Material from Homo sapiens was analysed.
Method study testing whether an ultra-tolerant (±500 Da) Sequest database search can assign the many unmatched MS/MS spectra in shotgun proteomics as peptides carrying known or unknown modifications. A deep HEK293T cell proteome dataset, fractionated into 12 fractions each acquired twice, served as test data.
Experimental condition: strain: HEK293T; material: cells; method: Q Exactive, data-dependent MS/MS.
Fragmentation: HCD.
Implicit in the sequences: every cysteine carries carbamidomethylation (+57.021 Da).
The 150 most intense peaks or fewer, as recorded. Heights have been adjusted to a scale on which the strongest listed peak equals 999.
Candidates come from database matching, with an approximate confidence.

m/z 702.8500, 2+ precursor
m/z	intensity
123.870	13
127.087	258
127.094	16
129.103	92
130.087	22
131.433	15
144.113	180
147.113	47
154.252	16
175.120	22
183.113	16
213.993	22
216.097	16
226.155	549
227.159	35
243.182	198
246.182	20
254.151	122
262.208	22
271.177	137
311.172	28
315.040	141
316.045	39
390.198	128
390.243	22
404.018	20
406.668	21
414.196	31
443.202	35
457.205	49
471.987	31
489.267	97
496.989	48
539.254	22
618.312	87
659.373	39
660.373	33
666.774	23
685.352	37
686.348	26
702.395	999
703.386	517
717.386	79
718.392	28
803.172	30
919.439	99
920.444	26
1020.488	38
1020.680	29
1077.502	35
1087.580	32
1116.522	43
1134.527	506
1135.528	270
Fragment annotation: {"147.11": "y1 +K", "390.20": "y3 +NE", "489.27": "y4 +V", "618.31": "y5 +E", "717.39": "y6 +V", "919.44": "y8 +SD", "1020.49": "y9 +T", "1077.50": "y10 +G", "539.25": "y10^2", "1134.53": "y11 +G", "271.18": "b2 +(carb)-KV", "129.10": "y1-H2O", "130.09": "y1-NH3", "1116.52": "y11-H2O", "254.15": "b2-NH3", "311.17": "b3-NH3", "144.11": "a1", "243.18": "a2", "216.10": "internal GGT", "718.39": "y6 13C", "920.44": "y8 13C", "1135.53": "y11 13C"}
Peptide call: (carb)-KVGGTSDVEVNEK
Estimated probability: 90%
Runners-up: K(carb)VGGTSDVEVNEK (10%)
Same sequence; the site is what is uncertain.
Modified residues: carbamylation on the N-terminus; Molecular formula: C57H97N17O24; Calculated monoisotopic mass: 1403.6892 Da; Bond coverage: 9 of 12; From protein: 60 kDa heat shock protein, mitochondrial (HSPD1, P10809); Organism: Homo sapiens; Observed mass: 1403.685 Da; Order not fixed by the main ion series: K1-V2, S6-D7, N11-E12